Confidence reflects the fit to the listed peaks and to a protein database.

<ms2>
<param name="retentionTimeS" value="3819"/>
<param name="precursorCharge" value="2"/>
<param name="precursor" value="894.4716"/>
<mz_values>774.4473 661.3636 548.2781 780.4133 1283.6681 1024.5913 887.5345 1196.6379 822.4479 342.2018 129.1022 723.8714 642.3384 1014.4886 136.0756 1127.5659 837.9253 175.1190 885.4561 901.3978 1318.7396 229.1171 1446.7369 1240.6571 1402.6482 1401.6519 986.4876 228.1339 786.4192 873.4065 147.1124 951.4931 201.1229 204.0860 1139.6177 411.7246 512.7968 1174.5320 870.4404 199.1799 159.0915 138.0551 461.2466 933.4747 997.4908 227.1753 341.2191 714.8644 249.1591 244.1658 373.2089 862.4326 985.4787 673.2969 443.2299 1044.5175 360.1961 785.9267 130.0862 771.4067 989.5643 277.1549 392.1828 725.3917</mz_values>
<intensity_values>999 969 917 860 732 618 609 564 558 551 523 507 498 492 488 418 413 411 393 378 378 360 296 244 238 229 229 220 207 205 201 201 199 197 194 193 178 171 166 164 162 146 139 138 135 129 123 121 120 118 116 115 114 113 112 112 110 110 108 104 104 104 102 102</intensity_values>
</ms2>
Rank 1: IDLYSGDHLIISTNAR
Estimated probability: 0.99
Mods: none
Molecular formula: C78H126N22O26
Calculated monoisotopic mass: 1786.9214 Da
Precursor mass error: +4.1 ppm
Share of listed intensity explained: 72%
Bonds covered: 14 of 15
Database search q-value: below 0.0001
Species: Nasonia vitripennis
Observed mass: 1786.929 Da
Fragment annotation: 774.4473 is y7, 661.3636 is y6, 548.2781 is y5, 780.4133 is y14(2+), 1283.6681 is y12, 1024.5913 is y9, 887.5345 is y8, 1196.6379 is y11, 342.2018 is b3, 723.8714 is y13(2+), 642.3384 is y12(2+), 1014.4886 is b9, 136.0756 is imm Y, 1127.5659 is b10, 837.9253 is y15(2+), 175.1190 is y1, 885.4561 is parent-18(2+), 901.3978 is b8, 229.1171 is b2, 1446.7369 is y13, 1240.6571 is b11, 986.4876 is a9, 873.4065 is a8, 201.1229 is a2, 1139.6177 is y10, 512.7968 is y9(2+), 199.1799 is internal LI-28, 461.2466 is y4, 227.1753 is internal LI, 714.8644 is b13(2+), 249.1591 is internal LY-28, 360.1961 is y3, 771.4067 is y14-18(2+), 277.1549 is internal LY, 392.1828 is internal DLY

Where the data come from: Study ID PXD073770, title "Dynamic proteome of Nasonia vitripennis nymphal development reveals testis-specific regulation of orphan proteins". Biological source: Nasonia vitripennis. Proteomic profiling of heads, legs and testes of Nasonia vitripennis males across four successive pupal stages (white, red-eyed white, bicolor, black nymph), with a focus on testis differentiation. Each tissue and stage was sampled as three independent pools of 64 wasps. Peptides were produced with trypsin as the protease. Tandem mass spectra were obtained on Q Exactive HF.